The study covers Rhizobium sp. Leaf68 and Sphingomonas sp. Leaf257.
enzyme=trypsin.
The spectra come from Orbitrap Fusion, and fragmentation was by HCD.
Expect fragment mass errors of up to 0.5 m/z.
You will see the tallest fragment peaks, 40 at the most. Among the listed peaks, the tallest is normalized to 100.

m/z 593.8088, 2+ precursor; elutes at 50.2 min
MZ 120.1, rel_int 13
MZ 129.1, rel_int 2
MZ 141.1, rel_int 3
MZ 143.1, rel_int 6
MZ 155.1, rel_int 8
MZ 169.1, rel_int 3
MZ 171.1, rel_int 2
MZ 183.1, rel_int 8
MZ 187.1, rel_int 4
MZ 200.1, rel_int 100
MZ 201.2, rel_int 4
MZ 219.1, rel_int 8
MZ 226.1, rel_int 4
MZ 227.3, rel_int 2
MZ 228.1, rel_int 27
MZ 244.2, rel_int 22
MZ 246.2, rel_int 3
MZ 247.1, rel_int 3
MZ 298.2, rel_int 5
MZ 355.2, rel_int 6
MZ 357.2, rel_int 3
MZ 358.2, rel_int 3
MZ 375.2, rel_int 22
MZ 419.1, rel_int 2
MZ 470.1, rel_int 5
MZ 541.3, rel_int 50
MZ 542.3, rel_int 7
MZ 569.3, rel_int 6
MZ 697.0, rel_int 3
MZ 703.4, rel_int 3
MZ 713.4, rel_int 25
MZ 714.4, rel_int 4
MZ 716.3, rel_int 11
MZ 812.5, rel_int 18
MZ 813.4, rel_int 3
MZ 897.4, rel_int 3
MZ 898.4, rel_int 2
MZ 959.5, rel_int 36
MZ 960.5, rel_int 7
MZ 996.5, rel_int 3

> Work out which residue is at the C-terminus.
K, that is, lysine.

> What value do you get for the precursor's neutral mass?
The value is 1185.603 Da, the product of (m/z − 1.00728) and 2.

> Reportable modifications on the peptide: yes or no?
Nope.

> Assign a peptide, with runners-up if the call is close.
#1 NIFVGDPAEPK, almost certain, 99%

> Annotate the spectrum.
120.1 [Imm-F], 129.1 [y1-H2O], 200.1 [a2], 226.1 [y2-H2O], 228.1 [b2], 244.2 [y2], 355.2 [y3-H2O], 375.2 [b3], 541.3 [y5], 542.3 [y5 iso1], 713.4 [y7], 714.4 [y7 iso1], 812.5 [y8], 813.4 [y8 iso1], 959.5 [y9], 960.5 [y9 iso1]

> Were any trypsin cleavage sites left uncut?
No.

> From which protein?
Aspartate-semialdehyde dehydrogenase (asd, A0A7Y7QS36, Sphingomonas sanguinis), residues 178 to 188.

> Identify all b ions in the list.
b2 and b3.

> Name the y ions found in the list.
y2, y5, y7, y8 and y9.